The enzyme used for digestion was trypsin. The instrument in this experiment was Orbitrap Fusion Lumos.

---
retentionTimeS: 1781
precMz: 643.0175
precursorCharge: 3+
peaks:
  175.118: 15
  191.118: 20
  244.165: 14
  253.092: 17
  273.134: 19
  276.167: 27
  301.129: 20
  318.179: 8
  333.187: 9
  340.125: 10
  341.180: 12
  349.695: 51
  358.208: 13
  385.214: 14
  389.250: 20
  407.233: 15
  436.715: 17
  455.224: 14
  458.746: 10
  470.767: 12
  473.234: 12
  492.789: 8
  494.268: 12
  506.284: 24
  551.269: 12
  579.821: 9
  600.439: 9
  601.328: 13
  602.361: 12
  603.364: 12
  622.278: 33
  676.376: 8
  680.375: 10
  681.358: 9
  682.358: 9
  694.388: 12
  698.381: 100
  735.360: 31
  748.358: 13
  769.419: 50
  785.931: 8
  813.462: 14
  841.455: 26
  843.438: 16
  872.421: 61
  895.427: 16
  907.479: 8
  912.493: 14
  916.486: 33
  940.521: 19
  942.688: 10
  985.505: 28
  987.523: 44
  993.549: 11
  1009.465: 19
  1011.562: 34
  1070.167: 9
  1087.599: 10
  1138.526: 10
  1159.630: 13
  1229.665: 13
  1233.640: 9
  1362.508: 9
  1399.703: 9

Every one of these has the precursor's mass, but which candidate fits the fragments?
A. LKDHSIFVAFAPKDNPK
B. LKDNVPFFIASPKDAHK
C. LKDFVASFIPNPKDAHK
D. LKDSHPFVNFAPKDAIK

Option A: LKDHSIFVAFAPKDNPK.

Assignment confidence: 0.99
Matched peaks: 244.17 = y2 +PK, 358.21 = y3 +N, 473.23 = y4 +D, 601.33 = y5 +K, 698.38 = y6 +P, 349.70 = y6 2+, 769.42 = y7 +A, 385.21 = y7 2+, 916.49 = y8 +F, 458.75 = y8 2+, 987.52 = y9 +A, 843.44 = y15 2+, 907.48 = y16 2+ +K, 494.27 = b4, 694.39 = b6 +SI, 841.46 = b7 +F, 940.52 = b8 +V, 470.77 = b8 2+, 1011.56 = b9 +A, 506.28 = b9 2+, 579.82 = b10 2+ +F, 1229.67 = b11 +A, 341.18 = y3-NH3, 455.22 = y4-H2O, 680.38 = y6-H2O, 681.36 = y6-NH3, 676.38 = b6-H2O, 993.55 = b9-H2O, 813.46 = a7, 253.09 = internal DH, 318.18 = internal FVA, 340.13 = internal DHS